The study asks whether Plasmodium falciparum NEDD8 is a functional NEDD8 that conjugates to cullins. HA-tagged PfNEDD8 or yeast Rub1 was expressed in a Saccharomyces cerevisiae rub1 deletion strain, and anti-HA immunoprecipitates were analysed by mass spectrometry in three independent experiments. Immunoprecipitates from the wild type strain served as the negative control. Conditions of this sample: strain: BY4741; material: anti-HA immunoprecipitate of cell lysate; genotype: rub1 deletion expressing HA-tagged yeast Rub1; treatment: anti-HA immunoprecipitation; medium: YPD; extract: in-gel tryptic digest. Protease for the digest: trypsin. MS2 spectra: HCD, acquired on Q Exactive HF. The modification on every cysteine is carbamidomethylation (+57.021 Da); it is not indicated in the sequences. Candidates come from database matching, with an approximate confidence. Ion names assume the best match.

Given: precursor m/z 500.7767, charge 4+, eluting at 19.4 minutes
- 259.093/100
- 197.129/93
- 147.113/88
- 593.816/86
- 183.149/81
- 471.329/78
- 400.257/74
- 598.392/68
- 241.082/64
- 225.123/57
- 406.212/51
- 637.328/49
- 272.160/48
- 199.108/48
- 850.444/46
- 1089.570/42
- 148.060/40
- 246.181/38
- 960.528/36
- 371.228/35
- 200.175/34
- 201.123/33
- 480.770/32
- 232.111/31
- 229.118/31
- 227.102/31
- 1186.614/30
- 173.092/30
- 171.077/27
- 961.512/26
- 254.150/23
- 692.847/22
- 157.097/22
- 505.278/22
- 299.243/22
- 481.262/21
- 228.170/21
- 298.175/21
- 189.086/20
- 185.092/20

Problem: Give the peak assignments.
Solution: 147.113 (y1); 246.181 (y2); 406.212 (y3); 505.278 (y4); 960.528 (y8); 480.770 (y8++); 1089.570 (y9); 1186.614 (y10); 593.816 (y10++); 637.328 (y11++); 228.170 (b2); 400.257 (b4); 598.392 (b6); 692.847 (y12-H2O++); 200.175 (a2); 254.150 (internal-VTA-H2O); 272.160 (internal-VTA); 371.228 (internal-VTAV)

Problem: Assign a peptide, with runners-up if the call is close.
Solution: KVTAVVESPEGERIVCVK
Match probability: 99%
Competing matches: -

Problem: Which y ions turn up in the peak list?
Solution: y1, y2, y3, y4, y8, y9, y10 and y11.

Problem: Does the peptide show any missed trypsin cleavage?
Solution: 2, located after K1 and R13.

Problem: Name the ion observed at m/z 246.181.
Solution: The m/z 246.181 peak is y2, meaning the last 2 residues (VK), charge 1+.

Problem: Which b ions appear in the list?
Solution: b2, b4 and b6.